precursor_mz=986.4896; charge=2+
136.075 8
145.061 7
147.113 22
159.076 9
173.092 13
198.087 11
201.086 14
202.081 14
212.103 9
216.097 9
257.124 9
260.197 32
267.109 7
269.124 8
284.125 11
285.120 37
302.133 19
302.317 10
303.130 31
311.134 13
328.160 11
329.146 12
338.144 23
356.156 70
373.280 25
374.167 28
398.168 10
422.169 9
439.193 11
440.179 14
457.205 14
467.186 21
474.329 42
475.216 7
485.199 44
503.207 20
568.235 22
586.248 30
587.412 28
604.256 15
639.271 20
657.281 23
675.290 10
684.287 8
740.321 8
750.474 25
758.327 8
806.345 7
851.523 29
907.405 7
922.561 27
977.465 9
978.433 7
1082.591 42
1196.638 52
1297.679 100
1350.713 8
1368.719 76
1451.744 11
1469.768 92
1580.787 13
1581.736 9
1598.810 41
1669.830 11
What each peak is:
y1	147.11
y2	260.20
y3	373.28
y4	474.33
y5	587.41
y6	750.47
y7	851.52
y8	922.56
y9	1082.59
y10	1196.64
y11	1297.68
y12	1368.72
y13	1469.77
y14	1598.81
b2	145.06
b3	202.08
b4	303.13
b5	374.17
b6	503.21
b7	604.26
b8	675.29
y12-H2O	1350.71
y13-H2O	1451.74
y14-H2O	1580.79
b4-H2O	285.12
b5-H2O	356.16
b6-H2O	485.20
b7-H2O	586.25
b8-H2O	657.28
b9-H2O	758.33
a6	475.22
internal GT	159.08
internal TA	173.09
internal TN-H2O	198.09
internal AE	201.09
internal TN	216.10
internal TAE-H2O	284.13
internal TAE	302.13
Y immonium	136.08
Top candidate: SGGTAETATNC[Carbamidomethyl]ATYLTLLK
Reliability: 99%
Runners-up: nothing close
Mods: carbamidomethylation on C11; Chemical formula: C83H138N22O31S; Error: +1.4 ppm; Backbone bonds with an ion: 17 of 18; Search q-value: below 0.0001; Residues whose order the peaks leave open: S1-G2

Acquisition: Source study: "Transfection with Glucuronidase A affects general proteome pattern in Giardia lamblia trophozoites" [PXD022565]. The sample comes from Giardia duodenalis assemblage B. The sample: strain: WBC6; material: trophozoites; genotype: wild type (untransfected); medium: modified TYI-S-33. Proteins were subjected to digestion with trypsin. For these measurements the instrument was Q Exactive HF and fragmentation was done by HCD.